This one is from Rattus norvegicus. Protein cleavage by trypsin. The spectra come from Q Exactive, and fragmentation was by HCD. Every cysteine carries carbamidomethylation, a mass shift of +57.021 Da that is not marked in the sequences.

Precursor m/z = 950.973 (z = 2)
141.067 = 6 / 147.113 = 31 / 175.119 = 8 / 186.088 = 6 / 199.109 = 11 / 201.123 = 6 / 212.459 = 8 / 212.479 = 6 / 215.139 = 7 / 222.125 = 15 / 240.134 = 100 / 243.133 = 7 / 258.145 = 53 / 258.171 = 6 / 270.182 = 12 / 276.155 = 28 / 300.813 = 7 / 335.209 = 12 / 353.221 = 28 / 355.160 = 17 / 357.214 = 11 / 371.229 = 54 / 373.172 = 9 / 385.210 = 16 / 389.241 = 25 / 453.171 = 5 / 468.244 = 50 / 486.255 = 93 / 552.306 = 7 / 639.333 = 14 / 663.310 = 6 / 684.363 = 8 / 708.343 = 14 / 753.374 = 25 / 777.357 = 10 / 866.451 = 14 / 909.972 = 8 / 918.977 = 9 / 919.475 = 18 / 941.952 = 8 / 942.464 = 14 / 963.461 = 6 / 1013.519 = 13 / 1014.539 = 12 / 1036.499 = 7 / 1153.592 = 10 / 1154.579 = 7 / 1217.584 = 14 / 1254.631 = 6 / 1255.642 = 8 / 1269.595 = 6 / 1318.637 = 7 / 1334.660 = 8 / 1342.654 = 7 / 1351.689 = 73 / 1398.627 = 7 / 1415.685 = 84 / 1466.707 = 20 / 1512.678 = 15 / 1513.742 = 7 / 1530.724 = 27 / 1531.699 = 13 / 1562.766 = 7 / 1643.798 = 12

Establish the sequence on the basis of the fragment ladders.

In neutral form, the 2+ precursor at m/z 950.973 has a mass of 1899.931 Da.

From the C-terminus, the y series, with water plus one proton (19.018) as its origin:
y1 147.113: +128.095 = K
y2 276.155: +129.042 = E
y3 389.241: +113.086 = L/I
y4 552.306: +163.065 = Y
y5 639.333: +87.027 = S
y6 753.374: +114.041 = N
y7 866.451: +113.077 = L/I
y8 1013.519: +147.068 = F
y10 1217.584: +204.065 = tentatively G + M(+15.99), order unknown
y11 1318.637: +101.053 = T
y12 1415.685: +97.048 = P
y13 1530.724: +115.039 = D
y14 1643.798: +113.074 = L/I
Interval from the last y ion to the full peptide (MH+): 257.14 = tentatively E + K, or R + T, order unknown

Take a proton (1.007) as the start and read the b series from the N-terminus:
b2 258.145: +257.138 = tentatively E + K, or R + T, order unknown
b3 371.229: +113.084 = L/I
b4 486.255: +115.026 = D
b6 684.363: +198.108 = tentatively P + T, order unknown

Result: {257.138}LDPT{204.065}FLNSYLEK, incomplete where a mass is shown. Mass does not tell L from I, so L stands for either.

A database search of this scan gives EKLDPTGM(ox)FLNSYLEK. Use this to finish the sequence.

- EK: calculated 257.138, observed 257.138
- GM(ox): calculated 204.057, observed 204.065
Calculated mass 1899.929 Da; observed 1899.931 Da.

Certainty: 99%
Peak identities: y1 (147.11) | internal-PT (199.11) | internal-LE-CO (215.14) | b2-H2O (240.13) | internal-LE (243.13) | b2 (258.15) | y2 (276.16) | b3-H2O (353.22) | internal-KLD (357.21) | b3 (371.23) | y3 (389.24) | b4-H2O (468.24) | b4 (486.26) | y4 (552.31) | y5 (639.33) | b6 (684.36) | y12^2 (708.34) | y6 (753.37) | y7 (866.45) | parent-CH4SO^2 (918.98) | parent-CH4SO^2 iso1 (919.48) | parent-H2O^2 (941.95) | parent-NH3^2 (942.46) | y8 (1013.52) | y10-CH4SO (1153.59) | y10 (1217.58) | y11-CH4SO (1254.63) | y11-CH4SO iso1 (1255.64) | y11 (1318.64) | y12-CH4SO (1351.69) | y12 (1415.69) | y13-CH4SO (1466.71) | b13 (1512.68) | y13 (1530.72) | y14 (1643.80)